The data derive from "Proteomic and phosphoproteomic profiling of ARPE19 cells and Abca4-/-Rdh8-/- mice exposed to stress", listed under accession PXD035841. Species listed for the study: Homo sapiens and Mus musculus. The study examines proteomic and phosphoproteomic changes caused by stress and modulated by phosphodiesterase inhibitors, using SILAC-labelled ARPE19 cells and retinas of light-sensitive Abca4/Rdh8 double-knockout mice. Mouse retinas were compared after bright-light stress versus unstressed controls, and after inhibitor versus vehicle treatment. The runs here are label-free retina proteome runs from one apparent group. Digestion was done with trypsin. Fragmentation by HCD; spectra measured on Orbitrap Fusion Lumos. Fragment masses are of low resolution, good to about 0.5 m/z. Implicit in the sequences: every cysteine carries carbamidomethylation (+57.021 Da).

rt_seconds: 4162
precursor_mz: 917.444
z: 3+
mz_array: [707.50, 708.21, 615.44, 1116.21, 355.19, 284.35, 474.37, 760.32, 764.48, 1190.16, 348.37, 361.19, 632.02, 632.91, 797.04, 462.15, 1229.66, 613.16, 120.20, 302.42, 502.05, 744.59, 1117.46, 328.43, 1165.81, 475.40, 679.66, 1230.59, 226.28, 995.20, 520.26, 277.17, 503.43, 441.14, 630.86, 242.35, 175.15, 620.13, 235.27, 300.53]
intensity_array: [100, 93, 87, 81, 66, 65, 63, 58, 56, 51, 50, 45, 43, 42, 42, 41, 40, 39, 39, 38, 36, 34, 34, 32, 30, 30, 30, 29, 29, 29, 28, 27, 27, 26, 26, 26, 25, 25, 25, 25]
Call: EGDAFELTCEAIGKPQ(+0.98)PVM(+15.99)VTWVR
Estimated confidence: likely
Alternative assignments: none in contention
Measured neutral mass: 2749.310 Da
Peak annotations: 120.20 imm F; 175.15 y1; 355.19 b4-H2O; 520.26 b5; 615.44 y10++; 679.66 y11++; 708.21 y12++; 744.59 y19+++; 764.48 y13++; 995.20 y17++; 1116.21 y19++; 1229.66 y10; 1230.59 y10 13C